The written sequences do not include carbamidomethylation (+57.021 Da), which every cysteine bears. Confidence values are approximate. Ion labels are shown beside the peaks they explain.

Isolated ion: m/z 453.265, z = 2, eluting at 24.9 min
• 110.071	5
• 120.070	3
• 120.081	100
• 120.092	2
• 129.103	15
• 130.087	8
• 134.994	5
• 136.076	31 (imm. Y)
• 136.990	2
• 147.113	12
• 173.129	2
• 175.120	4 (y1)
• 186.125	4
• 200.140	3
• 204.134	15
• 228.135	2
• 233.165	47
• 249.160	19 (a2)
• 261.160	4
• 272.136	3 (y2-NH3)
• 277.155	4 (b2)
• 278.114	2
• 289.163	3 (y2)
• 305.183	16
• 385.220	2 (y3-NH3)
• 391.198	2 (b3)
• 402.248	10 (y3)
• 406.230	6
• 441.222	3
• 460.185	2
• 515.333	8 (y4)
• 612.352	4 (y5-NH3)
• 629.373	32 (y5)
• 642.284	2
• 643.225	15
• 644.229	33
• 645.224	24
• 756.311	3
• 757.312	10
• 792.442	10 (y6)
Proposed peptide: LYNIINR
Assignment confidence: secure, 99%
PTMs: none | Monoisotopic mass: 904.5131 Da

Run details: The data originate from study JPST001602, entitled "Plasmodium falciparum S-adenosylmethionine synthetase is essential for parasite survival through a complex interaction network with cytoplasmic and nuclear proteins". Sample details: organism: Plasmodium falciparum; strain: NF54; extract: streptavidin pull-down of biotinylated proteins; method: nanoLC-MS/MS Orbitrap Exploris 480 DDA positive mode. enzyme=trypsin. The experiment used HCD for fragmentation.